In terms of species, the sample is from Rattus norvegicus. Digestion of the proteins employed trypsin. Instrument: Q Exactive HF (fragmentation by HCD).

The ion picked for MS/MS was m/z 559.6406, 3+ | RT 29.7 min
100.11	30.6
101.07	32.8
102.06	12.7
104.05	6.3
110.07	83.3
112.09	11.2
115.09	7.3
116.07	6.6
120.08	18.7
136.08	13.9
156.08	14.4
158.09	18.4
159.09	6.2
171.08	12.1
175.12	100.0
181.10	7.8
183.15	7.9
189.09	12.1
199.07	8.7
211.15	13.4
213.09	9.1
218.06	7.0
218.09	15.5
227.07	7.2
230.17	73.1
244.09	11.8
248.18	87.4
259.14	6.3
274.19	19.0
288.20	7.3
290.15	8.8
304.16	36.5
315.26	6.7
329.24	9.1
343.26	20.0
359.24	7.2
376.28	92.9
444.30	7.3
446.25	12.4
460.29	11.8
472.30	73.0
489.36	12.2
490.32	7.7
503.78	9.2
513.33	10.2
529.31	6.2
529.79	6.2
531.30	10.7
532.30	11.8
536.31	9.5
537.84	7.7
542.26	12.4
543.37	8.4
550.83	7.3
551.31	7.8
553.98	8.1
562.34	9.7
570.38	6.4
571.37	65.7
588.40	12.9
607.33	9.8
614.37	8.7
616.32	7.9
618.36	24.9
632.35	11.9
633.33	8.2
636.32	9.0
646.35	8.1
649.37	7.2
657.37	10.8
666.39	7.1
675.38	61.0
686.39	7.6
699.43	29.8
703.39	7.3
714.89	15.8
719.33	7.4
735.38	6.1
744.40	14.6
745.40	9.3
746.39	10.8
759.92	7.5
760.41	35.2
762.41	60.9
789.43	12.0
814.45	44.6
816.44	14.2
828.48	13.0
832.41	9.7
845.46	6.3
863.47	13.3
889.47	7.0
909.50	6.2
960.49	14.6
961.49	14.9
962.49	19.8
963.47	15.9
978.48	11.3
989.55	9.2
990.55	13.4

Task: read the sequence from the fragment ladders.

The uncharged mass of the precursor at m/z 559.6406 (3+) is 1675.900 Da.

y ions: C-terminus first, starting mass water plus a proton (19.018):
y1 175.12: +156.10 = R
y2 288.20: +113.08 = L/I
y3 359.24: +71.04 = A
y4 460.29: +101.05 = T
y6 618.36: +158.07 = a mass that would fit A + S, or G + T
y7 675.38: +57.02 = G
y8 762.41: +87.03 = S
y9 863.47: +101.06 = T
y10 978.48: +115.01 = D
Intact peptide (MH+) less the final y ion: 698.43 = an open gap

The b ladder begins at 1.007 (a proton) and is read from the N-terminus:
b1 343.26: +342.25 = L/I with the terminal +229.16
b2 472.30: +129.04 = E
b3 571.37: +99.07 = V
b4 699.43: +128.06 = Q
b5 814.45: +115.02 = D

Together the steps give (tmt)-LEVQDTSG(158.07 Da)TALR, with each open stretch written as its mass. L = Leu or Ile.

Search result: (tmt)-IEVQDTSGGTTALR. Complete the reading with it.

Gap 158.07 -> GT (158.069)
Whole peptide: calculated 1675.894 Da, measured 1675.900.

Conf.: 0.99
Matched peaks:
m/z 101.07: imm(Q)
m/z 102.06: imm(E)
m/z 112.09: imm(R-NH3)
m/z 158.09: y1-NH3
m/z 175.12: y1
m/z 230.17: cleaved tag
m/z 288.20: y2
m/z 315.26: a1
m/z 343.26: b1
m/z 359.24: y3
m/z 444.30: a2
m/z 460.29: y4
m/z 472.30: b2
m/z 571.37: b3
m/z 618.36: y6
m/z 657.37: y7-H2O
m/z 675.38: y7
m/z 699.43: b4
m/z 744.40: y8-H2O
m/z 762.41: y8
m/z 814.45: b5
m/z 863.47: y9
m/z 978.48: y10